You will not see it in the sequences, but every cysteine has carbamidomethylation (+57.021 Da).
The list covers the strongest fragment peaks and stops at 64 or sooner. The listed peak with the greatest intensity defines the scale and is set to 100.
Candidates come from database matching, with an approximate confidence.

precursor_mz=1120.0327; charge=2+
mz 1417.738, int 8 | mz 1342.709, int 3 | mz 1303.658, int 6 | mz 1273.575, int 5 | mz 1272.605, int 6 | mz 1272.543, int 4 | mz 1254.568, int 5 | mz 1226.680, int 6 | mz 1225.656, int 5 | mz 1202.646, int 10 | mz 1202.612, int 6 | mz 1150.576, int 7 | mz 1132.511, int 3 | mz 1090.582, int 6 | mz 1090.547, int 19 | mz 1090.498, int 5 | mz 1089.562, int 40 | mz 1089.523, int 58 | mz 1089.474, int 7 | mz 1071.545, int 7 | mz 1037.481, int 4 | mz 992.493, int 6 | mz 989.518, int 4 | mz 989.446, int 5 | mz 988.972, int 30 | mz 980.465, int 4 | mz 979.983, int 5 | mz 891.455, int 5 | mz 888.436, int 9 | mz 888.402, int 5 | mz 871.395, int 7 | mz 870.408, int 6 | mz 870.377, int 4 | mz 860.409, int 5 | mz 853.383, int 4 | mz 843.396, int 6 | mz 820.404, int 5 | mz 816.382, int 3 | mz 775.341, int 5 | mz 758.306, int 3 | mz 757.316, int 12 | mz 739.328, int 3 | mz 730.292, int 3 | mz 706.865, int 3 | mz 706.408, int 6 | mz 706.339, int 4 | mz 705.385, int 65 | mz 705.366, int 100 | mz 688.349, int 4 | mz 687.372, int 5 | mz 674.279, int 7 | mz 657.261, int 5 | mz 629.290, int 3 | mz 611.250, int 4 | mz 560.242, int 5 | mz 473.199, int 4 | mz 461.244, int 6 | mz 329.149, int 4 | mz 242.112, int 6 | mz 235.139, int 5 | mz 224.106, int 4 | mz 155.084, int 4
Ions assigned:
ion	m/z
internal-PGS	242.112
y5	461.244
internal-PGSSGS	473.199
internal-PTADPF	629.290
y7-17	688.349
y7	705.366
y17-17(2+)	816.382
y8	820.404
y21-17(2+)	980.465
y21(2+)	988.972
y10	992.493
y11	1089.523
b12-18	1132.511
y12	1202.612
y13	1303.658
Match: YVPGSSGSSNTLPTADPFTGAGR [high]
Modified residues: none; Elemental formula: C96H147N27O35; Backbone bonds with an ion: 8 of 22; Source protein: Phospholipase A-2-activating protein (PLAA, Q9Y263); Position in protein: 477-499; Protein's organism: Homo sapiens; Residues the ladder does not order: Y1-V2, P3-N10, T14-A15, P17-F18, T19-R23

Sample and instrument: This one is from Homo sapiens. The sample: material: induced pluripotent stem cells; strain: 32R1-P32. Proteolytic enzyme: trypsin. Spectra from TripleTOF 5600.